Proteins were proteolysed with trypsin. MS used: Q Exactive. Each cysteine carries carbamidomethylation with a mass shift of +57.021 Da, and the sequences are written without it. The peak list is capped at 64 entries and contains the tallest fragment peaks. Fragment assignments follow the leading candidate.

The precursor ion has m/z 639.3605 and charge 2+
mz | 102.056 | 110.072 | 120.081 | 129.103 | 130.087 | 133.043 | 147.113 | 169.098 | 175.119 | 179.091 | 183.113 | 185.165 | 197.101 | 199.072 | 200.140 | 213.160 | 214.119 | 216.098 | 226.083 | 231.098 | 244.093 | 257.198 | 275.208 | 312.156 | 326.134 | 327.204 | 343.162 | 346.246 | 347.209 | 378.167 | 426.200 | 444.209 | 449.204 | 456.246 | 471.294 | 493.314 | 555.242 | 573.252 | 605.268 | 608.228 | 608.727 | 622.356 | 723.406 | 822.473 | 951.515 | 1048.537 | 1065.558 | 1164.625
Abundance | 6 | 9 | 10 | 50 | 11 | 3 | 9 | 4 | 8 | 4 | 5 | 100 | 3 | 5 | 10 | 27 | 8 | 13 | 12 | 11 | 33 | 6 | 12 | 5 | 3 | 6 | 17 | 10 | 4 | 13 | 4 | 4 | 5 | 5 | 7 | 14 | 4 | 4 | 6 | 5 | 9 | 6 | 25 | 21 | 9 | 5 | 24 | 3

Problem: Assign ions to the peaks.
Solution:
mz,ion
102.056,immonium E
120.081,immonium F
129.103,y1-H2O
130.087,y1-NH3
147.113,y1
185.165,a2
200.140,internal-AK
213.160,b2
214.119,internal-VN
216.098,internal-NE-CO
226.083,internal-NE-H2O
231.098,internal-TE
244.093,internal-NE
257.198,y2-H2O
275.208,y2
327.204,b3
343.162,internal-VNE
346.246,y3
347.209,internal-FAK
378.167,internal-TEF
444.209,internal-NEVT
449.204,internal-TEFA
456.246,b4
493.314,y4
622.356,y5
723.406,y6
822.473,y7
951.515,y8
1048.537,y9-NH3
1065.558,y9
1164.625,y10

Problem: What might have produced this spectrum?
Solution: LVNEVTEFAKK [confident, 99%]

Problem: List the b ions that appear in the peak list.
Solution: b2, b3 and b4.